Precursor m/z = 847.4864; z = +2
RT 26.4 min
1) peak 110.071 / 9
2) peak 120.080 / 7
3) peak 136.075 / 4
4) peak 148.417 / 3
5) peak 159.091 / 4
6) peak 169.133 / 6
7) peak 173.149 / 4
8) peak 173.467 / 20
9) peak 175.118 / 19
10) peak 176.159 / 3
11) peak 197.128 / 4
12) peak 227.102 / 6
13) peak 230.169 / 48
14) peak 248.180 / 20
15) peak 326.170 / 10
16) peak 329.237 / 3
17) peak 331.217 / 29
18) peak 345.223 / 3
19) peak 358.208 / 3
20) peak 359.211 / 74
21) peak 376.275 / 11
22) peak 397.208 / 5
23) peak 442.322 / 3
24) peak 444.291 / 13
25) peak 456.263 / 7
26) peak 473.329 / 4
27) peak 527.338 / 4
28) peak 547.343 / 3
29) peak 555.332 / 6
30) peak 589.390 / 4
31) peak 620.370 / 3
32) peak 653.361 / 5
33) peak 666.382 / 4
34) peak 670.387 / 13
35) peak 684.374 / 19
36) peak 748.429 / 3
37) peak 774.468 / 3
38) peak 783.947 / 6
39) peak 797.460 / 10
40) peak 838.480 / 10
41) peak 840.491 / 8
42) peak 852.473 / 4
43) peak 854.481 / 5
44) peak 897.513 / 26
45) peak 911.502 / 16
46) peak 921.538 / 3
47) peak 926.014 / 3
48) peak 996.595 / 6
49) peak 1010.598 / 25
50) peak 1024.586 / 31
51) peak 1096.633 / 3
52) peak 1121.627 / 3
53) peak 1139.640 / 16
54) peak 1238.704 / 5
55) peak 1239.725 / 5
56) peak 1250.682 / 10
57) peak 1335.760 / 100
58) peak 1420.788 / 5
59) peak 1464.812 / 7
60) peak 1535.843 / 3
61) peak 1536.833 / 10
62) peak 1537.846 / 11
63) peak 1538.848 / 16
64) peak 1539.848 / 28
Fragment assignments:
175.118,y1 +R
345.223,y3 +AV
444.291,y4 +V
670.387,y6 +PE
840.491,y8 +GL
897.513,y9 +G
1010.598,y10 +L
1139.640,y11 +E
1238.704,y12 +V
1335.760,y13 +P
359.211,b1 +[TMT6plex]-E
456.263,b2 +P
555.332,b3 +V
684.374,b4 +E
797.460,b5 +L
854.481,b6 +G
911.502,b7 +G
1024.586,b8 +L
1121.627,b9 +P
1250.682,b10 +E
1420.788,b12 +VA
653.361,y6-NH3
331.217,a1
527.338,a3
996.595,a8
838.480,p-H2O++
169.133,internal-PV-CO
197.128,internal-PV
227.102,internal-PE
326.170,internal-PVE
397.208,internal-GLPE
230.169,cleaved tag
Interpretation: [TMT6plex]-EPVELGGLPEVAVR
ID confidence: confident
Other contenders: none close
Modifications: a TMT 6/10/11-plex tag on the N-terminus; Calculated monoisotopic mass: 1692.9613 Da; Cleavages seen: 13 of 13; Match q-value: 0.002; Taxon: Chaetomium thermophilum; Observed mass: 1692.958 Da; Peptide ends: one end was not made by the enzyme; Stretches of unproven order: none

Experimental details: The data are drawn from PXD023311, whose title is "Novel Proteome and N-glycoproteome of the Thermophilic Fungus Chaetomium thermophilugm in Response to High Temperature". Origin (species): Thermochaetoides thermophila. Proteolytic enzyme: trypsin. Which instrument and fragmentation? Q Exactive Plus and HCD.